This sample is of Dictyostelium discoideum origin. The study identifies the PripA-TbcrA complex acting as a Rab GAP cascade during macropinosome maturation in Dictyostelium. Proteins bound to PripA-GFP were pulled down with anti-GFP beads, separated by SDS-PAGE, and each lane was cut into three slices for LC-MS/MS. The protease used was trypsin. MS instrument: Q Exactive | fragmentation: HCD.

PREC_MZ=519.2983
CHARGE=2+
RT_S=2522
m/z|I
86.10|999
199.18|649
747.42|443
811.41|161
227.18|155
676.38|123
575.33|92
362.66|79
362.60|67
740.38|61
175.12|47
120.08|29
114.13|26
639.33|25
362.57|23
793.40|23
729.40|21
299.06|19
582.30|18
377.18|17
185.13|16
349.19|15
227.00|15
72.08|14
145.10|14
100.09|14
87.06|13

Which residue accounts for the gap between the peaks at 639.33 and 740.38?
The distance between the peaks is 101.05, which fits the residue mass of threonine (T), 101.05.

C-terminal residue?
Arginine (R)

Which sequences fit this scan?
LIATGFIM[Oxidation]R
Match probability: 99%

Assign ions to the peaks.
86.10  Imm-L/I
120.08  Imm-F
175.12  y1
185.13  int. IA
199.18  a2
227.18  b2
377.18  int. ATGF
575.33  y5-CH4SO
582.30  y4
639.33  y5
676.38  y6-CH4SO
740.38  y6
747.42  y7-CH4SO
793.40  y7-H2O
811.41  y7

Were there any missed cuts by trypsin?
Count: 0.

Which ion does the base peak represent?
m/z 86.10 is Imm-L/I: the immonium ion of leucine or isoleucine.

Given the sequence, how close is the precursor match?
theoretical_mz=519.2942; error=+7.8 ppm.